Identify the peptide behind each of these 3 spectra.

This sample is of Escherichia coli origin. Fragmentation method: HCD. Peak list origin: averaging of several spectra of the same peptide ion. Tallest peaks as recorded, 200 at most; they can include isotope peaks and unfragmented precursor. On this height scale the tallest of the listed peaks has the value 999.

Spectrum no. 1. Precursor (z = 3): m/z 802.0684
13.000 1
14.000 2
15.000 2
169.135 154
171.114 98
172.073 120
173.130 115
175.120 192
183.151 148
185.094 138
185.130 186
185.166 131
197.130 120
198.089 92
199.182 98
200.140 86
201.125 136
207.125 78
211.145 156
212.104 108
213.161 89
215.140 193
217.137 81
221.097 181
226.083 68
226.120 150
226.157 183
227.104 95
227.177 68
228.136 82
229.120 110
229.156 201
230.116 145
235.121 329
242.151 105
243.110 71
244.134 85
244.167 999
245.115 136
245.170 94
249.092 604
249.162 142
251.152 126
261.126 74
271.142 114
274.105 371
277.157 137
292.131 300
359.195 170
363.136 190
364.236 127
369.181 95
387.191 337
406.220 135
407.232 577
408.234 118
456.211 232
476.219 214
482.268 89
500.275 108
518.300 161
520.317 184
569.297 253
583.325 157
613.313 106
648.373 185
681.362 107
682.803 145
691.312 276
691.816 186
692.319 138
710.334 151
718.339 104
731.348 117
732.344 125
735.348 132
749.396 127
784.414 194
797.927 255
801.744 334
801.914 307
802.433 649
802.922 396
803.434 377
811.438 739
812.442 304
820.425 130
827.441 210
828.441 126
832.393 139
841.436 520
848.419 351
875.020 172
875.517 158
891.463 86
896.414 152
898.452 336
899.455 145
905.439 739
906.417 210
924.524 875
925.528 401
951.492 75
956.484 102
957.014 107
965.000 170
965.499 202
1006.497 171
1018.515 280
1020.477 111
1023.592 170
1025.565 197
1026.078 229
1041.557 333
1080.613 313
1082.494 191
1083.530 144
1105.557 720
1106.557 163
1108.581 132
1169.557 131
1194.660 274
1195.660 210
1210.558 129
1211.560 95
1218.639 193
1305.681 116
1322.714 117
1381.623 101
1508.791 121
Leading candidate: M(+15.99)TNLPHWWQNGVIYQIYPK
Confidence: confident, 99%
Chemical formula: C114H162N28O28S; Matched intensity: 38%; Residues whose order the peaks leave open: M1-T2, P5-H6, P18-K19
Matched peaks: [(244.167, "y2"), (924.524, "y7"), (811.438, "y6"), (249.092, "b2"), (407.232, "y3"), (925.528, "y7 isotope"), (1080.613, "y9"), (812.442, "y6 isotope"), (691.312, "b11²⁺"), (1194.660, "y10"), (476.219, "b4"), (1195.660, "y10 isotope"), (965.499, "y15²⁺ isotope"), (1082.494, "b8"), (363.136, "b3"), (691.816, "b11²⁺ isotope"), (648.373, "y5"), (520.317, "y4"), (226.157, "y2-H2O"), (221.097, "a2"), (1023.592, "y8"), (965.000, "y15²⁺"), (518.300, "internal IYQI"), (896.414, "b7"), (710.334, "b6"), (682.803, "b11-NH3²⁺"), (692.319, "b11²⁺ 2nd isotope"), (185.094, "b2-CH4SO"), (406.220, "y6²⁺"), (735.348, "internal PHWWQ"), (1210.558, "b9"), (1508.791, "y12"), (408.234, "y3 isotope"), (1322.714, "y11"), (1305.681, "y11-NH3"), (271.142, "internal NGV"), (681.362, "y16³⁺"), (956.484, "y15-NH3²⁺"), (1381.623, "b11"), (1211.560, "b9 isotope"), (245.170, "y2 isotope")]

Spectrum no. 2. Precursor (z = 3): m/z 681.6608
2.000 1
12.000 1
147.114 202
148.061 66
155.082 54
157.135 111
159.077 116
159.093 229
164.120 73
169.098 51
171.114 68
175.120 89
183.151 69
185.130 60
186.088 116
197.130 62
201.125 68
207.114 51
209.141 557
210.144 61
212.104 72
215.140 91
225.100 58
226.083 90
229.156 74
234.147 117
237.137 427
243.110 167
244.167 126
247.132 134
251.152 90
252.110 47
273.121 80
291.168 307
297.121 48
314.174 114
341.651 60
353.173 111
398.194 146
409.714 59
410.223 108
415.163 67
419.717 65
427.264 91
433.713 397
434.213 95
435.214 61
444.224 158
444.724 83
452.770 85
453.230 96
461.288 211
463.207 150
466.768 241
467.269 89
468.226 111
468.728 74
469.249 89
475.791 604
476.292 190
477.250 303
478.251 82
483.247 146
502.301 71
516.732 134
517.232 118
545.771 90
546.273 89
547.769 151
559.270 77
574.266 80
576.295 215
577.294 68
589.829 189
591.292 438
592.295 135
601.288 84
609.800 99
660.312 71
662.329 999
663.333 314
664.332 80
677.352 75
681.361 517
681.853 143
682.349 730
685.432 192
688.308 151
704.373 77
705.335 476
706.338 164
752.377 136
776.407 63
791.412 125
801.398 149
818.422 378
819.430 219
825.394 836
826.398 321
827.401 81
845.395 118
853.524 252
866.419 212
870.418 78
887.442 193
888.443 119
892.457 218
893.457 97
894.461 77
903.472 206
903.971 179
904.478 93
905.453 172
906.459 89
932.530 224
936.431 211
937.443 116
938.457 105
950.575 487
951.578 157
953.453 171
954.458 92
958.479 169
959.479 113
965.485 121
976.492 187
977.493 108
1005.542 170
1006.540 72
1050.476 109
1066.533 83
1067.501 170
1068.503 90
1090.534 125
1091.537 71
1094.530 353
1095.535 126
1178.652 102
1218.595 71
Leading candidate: NPNHIEISANQYANWGSK
Confidence: confident, 99%
Chemical formula: C89H131N27O29; Matched intensity: 49%; Protein: Citrate lyase alpha chain (citF, P75726); Organism: Escherichia coli; Residues whose order the peaks leave open: N1-P2, N3-H4
Matched peaks: [(662.329, "y6"), (825.394, "y7"), (705.335, "b6"), (591.292, "y5"), (818.422, "b7"), (826.398, "y7 isotope"), (663.333, "y6 isotope"), (291.168, "y3"), (477.250, "y4"), (159.093, "immonium W"), (819.430, "b7 isotope"), (576.295, "b5"), (936.431, "y8-NH3"), (147.114, "y1"), (887.442, "b8-H2O"), (976.492, "b9"), (905.453, "b8"), (953.453, "y8"), (1067.501, "y9"), (958.479, "b9-H2O"), (243.110, "internal NQ"), (706.338, "b6 isotope"), (444.224, "b8-H2O²⁺"), (688.308, "b6-NH3"), (463.207, "b4"), (801.398, "b7-NH3"), (592.295, "y5 isotope"), (1090.534, "b10"), (888.443, "b8-H2O isotope"), (234.147, "y2"), (937.443, "y8-NH3 isotope"), (159.077, "internal SA"), (186.088, "internal AN"), (959.479, "b9-H2O isotope"), (353.173, "b6²⁺"), (468.226, "y8-H2O²⁺"), (1050.476, "y9-NH3"), (977.493, "b9 isotope"), (938.457, "y8-NH3 2nd isotope"), (609.800, "b11²⁺"), (453.230, "b8²⁺"), (954.458, "y8 isotope"), (545.771, "b10²⁺"), (251.152, "internal HI"), (1068.503, "y9 isotope"), (906.459, "b8 isotope"), (546.273, "b10²⁺ isotope"), (601.288, "b11-NH3²⁺"), (444.724, "b8-H2O²⁺ isotope"), (478.251, "y4 isotope"), (827.401, "y7 2nd isotope"), (273.121, "internal SAN"), (574.266, "y5-NH3"), (664.332, "y6 2nd isotope"), (704.373, "internal PNHIEI"), (559.270, "b5-NH3"), (468.728, "y8-H2O²⁺ isotope"), (212.104, "b2"), (1091.537, "b10 isotope"), (1218.595, "b11"), (577.294, "b5 isotope"), (201.125, "internal IS"), (435.214, "a4"), (409.714, "b7²⁺"), (252.110, "internal NH")]

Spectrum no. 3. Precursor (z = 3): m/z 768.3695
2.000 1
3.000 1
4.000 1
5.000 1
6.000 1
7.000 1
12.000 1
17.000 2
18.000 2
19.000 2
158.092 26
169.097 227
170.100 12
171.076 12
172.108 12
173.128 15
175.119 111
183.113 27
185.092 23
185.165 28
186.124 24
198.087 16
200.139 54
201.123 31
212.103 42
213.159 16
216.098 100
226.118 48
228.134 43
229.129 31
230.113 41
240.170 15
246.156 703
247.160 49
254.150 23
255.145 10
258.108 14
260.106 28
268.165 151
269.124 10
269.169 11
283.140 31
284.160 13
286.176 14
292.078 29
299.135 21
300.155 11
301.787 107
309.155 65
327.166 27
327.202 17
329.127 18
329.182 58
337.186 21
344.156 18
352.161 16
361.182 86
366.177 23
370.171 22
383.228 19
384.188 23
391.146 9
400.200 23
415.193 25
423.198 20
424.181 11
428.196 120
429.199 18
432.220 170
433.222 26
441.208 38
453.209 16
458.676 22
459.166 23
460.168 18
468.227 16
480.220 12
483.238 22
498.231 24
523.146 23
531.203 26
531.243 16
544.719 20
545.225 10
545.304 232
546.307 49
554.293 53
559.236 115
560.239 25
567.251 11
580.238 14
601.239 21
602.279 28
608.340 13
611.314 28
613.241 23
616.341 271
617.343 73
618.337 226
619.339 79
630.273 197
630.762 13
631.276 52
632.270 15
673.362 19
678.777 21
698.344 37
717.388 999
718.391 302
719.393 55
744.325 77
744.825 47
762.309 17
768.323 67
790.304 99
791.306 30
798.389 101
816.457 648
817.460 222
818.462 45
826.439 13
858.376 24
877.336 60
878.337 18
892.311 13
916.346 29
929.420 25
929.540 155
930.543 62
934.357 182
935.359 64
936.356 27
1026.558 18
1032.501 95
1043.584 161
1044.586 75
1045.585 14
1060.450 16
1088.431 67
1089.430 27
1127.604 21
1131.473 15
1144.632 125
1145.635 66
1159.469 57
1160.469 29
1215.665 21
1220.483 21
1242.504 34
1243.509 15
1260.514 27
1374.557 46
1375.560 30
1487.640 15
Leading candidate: PAVC(+57.02)MAC(+57.02)SGPGATNLVTAIADAR
Confidence: confident, 99%
Chemical formula: C94H159N29O32S3; Matched intensity: 82%; Protein: Acetolactate synthase isozyme 1 large subunit (ilvB, P08142); Organism: Escherichia coli; Residues whose order the peaks leave open: P1-A2, P10-G11
Matched peaks: [(717.388, "y7"), (246.156, "y2"), (816.457, "y8"), (718.391, "y7 isotope"), (616.341, "y6"), (545.304, "y5"), (169.097, "b2"), (817.460, "y8 isotope"), (630.273, "b6"), (934.357, "b9"), (432.220, "y4"), (1043.584, "y10"), (929.540, "y9"), (268.165, "b3"), (1144.632, "y11"), (428.196, "b4"), (559.236, "b5"), (175.119, "y1"), (216.098, "internal TN"), (790.304, "b7"), (361.182, "y3"), (1044.586, "y10 isotope"), (617.343, "y6 isotope"), (1088.431, "b11"), (1145.635, "y11 isotope"), (935.359, "b9 isotope"), (930.543, "y9 isotope"), (877.336, "b8"), (329.182, "internal TNL"), (1159.469, "b12"), (719.393, "y7 2nd isotope"), (200.139, "internal NL-CO"), (554.293, "internal PGATNL"), (631.276, "b6 isotope"), (247.160, "y2 isotope"), (546.307, "y5 isotope"), (226.118, "internal PGA"), (1374.557, "b14"), (818.462, "y8 2nd isotope"), (228.134, "internal NL"), (212.103, "internal GPG"), (230.113, "internal GAT"), (441.208, "internal PGATN"), (1242.504, "b13-H2O"), (229.129, "y2-NH3"), (201.123, "internal VT"), (283.140, "internal GPGA"), (791.306, "b7 isotope"), (1375.560, "b14 isotope"), (292.078, "internal C(+57.02)M"), (916.346, "b9-H2O"), (1160.469, "b12 isotope"), (602.279, "a6"), (185.165, "internal LV-CO"), (260.106, "internal VC(+57.02)"), (1089.430, "b11 isotope"), (327.166, "internal PGAT"), (183.113, "internal VT-H2O"), (936.356, "b9 2nd isotope"), (1260.514, "b13"), (158.092, "y1-NH3"), (433.222, "y4 isotope"), (560.239, "b5 isotope"), (415.193, "y4-NH3"), (400.200, "a4"), (523.146, "internal C(+57.02)MAC(+57.02)"), (1215.665, "y12"), (1127.604, "y11-NH3"), (299.135, "internal SGPG"), (429.199, "b4 isotope"), (344.156, "y3-NH3"), (1026.558, "y10-NH3"), (878.337, "b8 isotope"), (762.309, "a7"), (327.202, "internal NLV"), (1060.450, "a11"), (531.243, "a5"), (198.087, "internal TN-H2O"), (213.159, "internal LV"), (632.270, "b6 2nd isotope"), (1487.640, "b15"), (173.128, "internal VT-CO"), (1131.473, "a12"), (1243.509, "b13-H2O isotope"), (240.170, "a3"), (1045.585, "y10 2nd isotope"), (258.108, "internal ADA"), (286.176, "internal TAI"), (608.340, "y12²⁺"), (170.100, "b2 isotope"), (300.155, "internal IAD"), (269.169, "b3 isotope"), (391.146, "internal VC(+57.02)M")]